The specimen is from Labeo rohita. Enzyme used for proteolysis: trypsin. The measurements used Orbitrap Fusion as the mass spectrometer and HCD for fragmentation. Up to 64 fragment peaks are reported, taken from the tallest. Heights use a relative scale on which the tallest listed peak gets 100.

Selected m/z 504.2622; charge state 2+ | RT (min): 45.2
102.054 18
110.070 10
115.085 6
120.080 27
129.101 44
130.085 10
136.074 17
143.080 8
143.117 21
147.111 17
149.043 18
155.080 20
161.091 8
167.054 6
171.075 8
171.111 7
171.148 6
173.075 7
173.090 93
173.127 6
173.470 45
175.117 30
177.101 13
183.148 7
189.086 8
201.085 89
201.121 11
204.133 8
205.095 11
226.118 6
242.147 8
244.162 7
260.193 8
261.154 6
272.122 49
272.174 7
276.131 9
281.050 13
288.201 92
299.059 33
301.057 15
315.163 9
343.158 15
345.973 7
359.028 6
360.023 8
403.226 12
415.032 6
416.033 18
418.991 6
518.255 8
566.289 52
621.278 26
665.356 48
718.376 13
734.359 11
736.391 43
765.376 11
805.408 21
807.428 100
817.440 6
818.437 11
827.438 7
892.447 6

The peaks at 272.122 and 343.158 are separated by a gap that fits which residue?
Gap 71.036: alanine (A), residue mass 71.037.

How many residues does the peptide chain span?
9 amino acid residues.

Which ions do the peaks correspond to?
175.12 y1; 288.20 y2; 403.23 y3; 566.29 y4; 665.36 y5; 736.39 y6; 807.43 y7; 201.09 b2; 272.12 b3; 343.16 b4; 718.38 y6-18; 173.09 a2; 315.16 a4; 115.09 AA-28 internal; 143.08 AA internal; 143.12 AV-28 internal; 171.11 AV internal; 242.15 AAV internal; 102.05 imm E; 136.07 imm Y

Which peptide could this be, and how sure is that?
AEAAVYDIR (0.99)

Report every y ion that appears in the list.
y1, y2, y3, y4, y5, y6 and y7.

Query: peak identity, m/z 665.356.
Ion y5 is the peak at m/z 665.356: the last 5 residues (VYDIR), charge 1+.